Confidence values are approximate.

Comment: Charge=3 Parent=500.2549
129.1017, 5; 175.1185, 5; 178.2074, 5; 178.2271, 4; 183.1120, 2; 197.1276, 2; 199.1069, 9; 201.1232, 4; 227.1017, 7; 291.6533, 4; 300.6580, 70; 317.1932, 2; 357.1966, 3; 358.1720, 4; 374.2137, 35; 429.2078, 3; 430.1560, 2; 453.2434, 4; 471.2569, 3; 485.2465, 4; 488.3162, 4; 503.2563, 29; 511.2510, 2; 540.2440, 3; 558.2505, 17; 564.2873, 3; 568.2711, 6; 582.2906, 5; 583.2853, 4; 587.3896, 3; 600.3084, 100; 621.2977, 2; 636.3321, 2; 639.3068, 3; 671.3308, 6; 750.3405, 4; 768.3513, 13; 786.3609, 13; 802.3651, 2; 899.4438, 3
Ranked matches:
1) EVK[GG]DAEIPEGAAR	99%
Molecular formula: C62H103N19O24
Error: +0.4 ppm
Bond coverage: 7 of 12
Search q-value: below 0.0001
Residues the ladder does not order: E1-K3, D4-E6
Peak labels:
ion	m/z
y1	175.1185
PE-CO internal	199.1069
a2	201.1232
PE internal	227.1017
y6-H2O++	291.6533
y6++	300.6580
y3	317.1932
y7++	357.1966
K[GG]D internal	358.1720
y4	374.2137
K[GG]DA internal	429.2078
b3-H2O	453.2434
b3	471.2569
y5-H2O	485.2465
y5	503.2563
K[GG]DAE internal	558.2505
b4-H2O	568.2711
y6-NH3	583.2853
y6	600.3084
b5-H2O	639.3068
b6-H2O	768.3513
b6	786.3609
b7	899.4438

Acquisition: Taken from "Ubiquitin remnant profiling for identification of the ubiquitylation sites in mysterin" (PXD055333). The origin of the sample is Homo sapiens. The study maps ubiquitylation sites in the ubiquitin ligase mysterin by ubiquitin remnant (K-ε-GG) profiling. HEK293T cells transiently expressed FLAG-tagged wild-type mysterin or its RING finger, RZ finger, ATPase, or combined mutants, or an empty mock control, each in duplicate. The sample: strain: HEK293T; material: cells; genotype: mysterin wild type overexpression; extract: K-ε-GG ubiquitin remnant peptide enrichment. Digestion: trypsin. Peptides were fragmented with HCD and the spectra were recorded on Orbitrap Fusion Lumos.